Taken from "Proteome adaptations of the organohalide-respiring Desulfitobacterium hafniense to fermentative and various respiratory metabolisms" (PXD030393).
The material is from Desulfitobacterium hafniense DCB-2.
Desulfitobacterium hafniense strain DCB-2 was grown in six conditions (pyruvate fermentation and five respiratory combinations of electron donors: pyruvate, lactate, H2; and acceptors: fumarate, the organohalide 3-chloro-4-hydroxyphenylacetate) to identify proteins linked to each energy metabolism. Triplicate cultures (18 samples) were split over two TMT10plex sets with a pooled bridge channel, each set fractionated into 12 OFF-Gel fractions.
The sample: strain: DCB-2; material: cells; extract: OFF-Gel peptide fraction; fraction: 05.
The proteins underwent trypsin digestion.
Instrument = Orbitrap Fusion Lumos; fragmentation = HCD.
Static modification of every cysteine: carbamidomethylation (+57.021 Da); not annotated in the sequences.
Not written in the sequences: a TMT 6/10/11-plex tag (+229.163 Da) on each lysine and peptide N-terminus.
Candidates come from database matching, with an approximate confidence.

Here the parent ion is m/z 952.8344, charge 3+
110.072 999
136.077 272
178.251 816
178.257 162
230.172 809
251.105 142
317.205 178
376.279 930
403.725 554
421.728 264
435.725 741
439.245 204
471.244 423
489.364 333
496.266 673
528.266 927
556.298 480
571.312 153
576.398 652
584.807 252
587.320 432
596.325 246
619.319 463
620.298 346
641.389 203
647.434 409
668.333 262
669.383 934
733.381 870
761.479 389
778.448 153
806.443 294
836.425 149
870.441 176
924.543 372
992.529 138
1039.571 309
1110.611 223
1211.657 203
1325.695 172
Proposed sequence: M[+15.9949]NELHANISYLNTADYNASIK 99%
Modifications: oxidation on M1 | Molecular formula: C119[13C]8H200N30[15N]2O40S | Precursor mass error: +9.9 ppm | Matched intensity: 73% | Source protein: Uncharacterized protein (Dhaf_0623, B8FV43) | Protein positions: 302-322 | Species: Desulfitobacterium hafniense | Stretches of unproven order: M1-E3, S9-L11
Interpreted peaks: 110.072: imm H | 136.077: imm Y | 230.172: cleaved tag | 251.105: int SY | 376.279: y(1) | 435.725: b(5)(2+) | 471.244: b(6)(2+) | 489.364: y(2) | 528.266: b(7)(2+) | 556.298: b(3)-CH4SO | 576.398: y(3) | 584.807: b(8)(2+) | 619.319: b(9)-H2O(2+) | 620.298: b(3) | 647.434: y(4) | 669.383: b(4)-CH4SO | 733.381: b(4) | 761.479: y(5) | 806.443: b(5)-CH4SO | 836.425: y(13)-NH3(2+) | 870.441: b(5) | 924.543: y(6) | 1039.571: y(7) | 1110.611: y(8) | 1211.657: y(9) | 1325.695: y(10)